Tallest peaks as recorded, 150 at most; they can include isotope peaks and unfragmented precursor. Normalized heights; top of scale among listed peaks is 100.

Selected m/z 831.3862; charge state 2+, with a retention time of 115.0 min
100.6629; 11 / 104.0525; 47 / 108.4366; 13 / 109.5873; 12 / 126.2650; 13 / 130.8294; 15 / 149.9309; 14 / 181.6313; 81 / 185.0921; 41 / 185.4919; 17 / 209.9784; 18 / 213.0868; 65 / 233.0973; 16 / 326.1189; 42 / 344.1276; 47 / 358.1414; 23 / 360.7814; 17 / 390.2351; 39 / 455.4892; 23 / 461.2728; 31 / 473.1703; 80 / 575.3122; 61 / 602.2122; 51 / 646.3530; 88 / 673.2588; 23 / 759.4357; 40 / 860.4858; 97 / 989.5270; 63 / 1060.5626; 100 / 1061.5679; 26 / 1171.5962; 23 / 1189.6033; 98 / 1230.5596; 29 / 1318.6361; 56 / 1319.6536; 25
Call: DPMEEAETIANASGVK - 0.99
Formula: C68H112N18O28S
Calculated mass: 1660.7614 Da
Mass error: -2.1 ppm
Intensity explained: 73%
Measured neutral mass: 1660.758 Da
Fragment matches: 104.0525 M immonium, 185.0921 a2, 213.0868 b2, 326.1189 b3-18, 344.1276 b3, 358.1414 PME internal, 390.2351 y4, 461.2728 y5, 473.1703 b4, 575.3122 y6, 602.2122 b5, 646.3530 y7, 759.4357 y8, 860.4858 y9, 989.5270 y10, 1060.5626 y11, 1061.5679 y11 M+1, 1171.5962 y12-18, 1189.6033 y12

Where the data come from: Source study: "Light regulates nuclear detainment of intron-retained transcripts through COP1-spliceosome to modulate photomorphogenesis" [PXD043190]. Organism of origin: Arabidopsis thaliana. Recorded for this sample: genotype: DCS2 overexpression (YFP tag); treatment: immunoprecipitation bait DCS2 (YFP tag). Proteins were digested with trypsin. The instrument was Orbitrap Fusion, and the fragmentation method was HCD.